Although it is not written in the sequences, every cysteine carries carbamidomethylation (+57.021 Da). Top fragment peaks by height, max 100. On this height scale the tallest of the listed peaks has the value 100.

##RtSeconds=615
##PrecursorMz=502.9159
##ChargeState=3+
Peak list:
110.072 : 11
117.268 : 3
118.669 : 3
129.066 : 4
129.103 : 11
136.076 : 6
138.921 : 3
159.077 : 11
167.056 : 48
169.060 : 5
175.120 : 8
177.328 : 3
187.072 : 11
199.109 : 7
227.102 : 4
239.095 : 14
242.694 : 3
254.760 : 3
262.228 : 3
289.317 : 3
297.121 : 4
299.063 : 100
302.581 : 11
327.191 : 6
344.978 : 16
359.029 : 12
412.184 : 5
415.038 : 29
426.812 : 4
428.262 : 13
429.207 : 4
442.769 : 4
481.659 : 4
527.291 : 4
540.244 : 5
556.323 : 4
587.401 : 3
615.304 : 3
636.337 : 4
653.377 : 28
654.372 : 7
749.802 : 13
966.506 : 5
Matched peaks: 175.120 = y1; 428.262 = y4; 556.323 = y5; 653.377 = y6; 327.191 = y6 2+; 966.506 = y9; 187.072 = b2; 412.184 = b4; 169.060 = b2-H2O; 297.121 = b3-H2O; 159.077 = a2; 540.244 = internal PEGQQ
Candidate: GEQPEGQQPQGPVR
Posterior probability: 0.99
Formula: C62H99N21O23
Precursor mass error: +2.4 ppm
Backbone bonds with an ion: 7 of 13
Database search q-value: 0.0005
Source protein: Rhoptry protein ROP1 (BN1205_093730, B6KA38)
Position in protein: 288-301
Protein's organism: Toxoplasma gondii
Observed mass: 1505.726 Da
Stretches of unproven order: G1-E2, Q3-P4, G6-Q8, G11-V13

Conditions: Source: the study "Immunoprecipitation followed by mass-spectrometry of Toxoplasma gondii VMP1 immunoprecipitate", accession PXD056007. Taxonomy: Toxoplasma gondii RH. Sample details: strain: RH TIR1; material: tachyzoites grown in human foreskin fibroblasts; genotype: VMP1 auxin-inducible degron, HA-tagged; treatment: no auxin (IAA); time: 48 h post-infection; extract: anti-HA immunoprecipitate. The sample was digested using trypsin. MS/MS on Q Exactive HF, fragmentation by HCD.